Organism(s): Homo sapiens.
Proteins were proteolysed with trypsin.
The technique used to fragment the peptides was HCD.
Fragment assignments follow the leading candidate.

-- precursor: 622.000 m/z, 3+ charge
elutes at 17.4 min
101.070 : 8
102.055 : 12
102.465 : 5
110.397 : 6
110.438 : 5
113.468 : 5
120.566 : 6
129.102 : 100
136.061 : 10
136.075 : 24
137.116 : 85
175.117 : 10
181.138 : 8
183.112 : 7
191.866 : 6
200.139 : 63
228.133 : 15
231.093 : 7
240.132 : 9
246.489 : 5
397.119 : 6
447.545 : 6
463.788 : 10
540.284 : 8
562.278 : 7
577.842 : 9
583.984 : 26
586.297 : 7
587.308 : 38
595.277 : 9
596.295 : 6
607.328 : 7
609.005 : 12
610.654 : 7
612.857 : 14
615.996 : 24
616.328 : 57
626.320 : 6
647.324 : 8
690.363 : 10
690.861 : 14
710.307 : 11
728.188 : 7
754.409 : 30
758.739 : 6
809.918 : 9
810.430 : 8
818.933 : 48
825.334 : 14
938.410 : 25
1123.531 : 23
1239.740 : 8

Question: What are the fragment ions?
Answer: a2 at 200.139, precursor-NH3 3+ at 616.328, y13 2+ at 818.933, y12 2+ at 754.409, y14 3+ at 583.984, y7 at 938.410, precursor-H2O 3+ at 615.996, Imm-Y at 136.075, y9 at 1123.531, b2 at 228.133, y11 2+ M+1 at 690.861, y6 at 825.334, Imm-E at 102.055, y5 at 710.307, y1 at 175.117, y11 2+ at 690.363, b8 2+ at 463.788, b10 2+ at 577.842, y13-H2O 2+ at 809.918, y4 at 595.277, Imm-Q at 101.070, y13-NH3 2+ at 810.430, y9 2+ at 562.278, y10 2+ at 626.320

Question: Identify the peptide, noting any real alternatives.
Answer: NLEKKKGKLDDYQER [99%]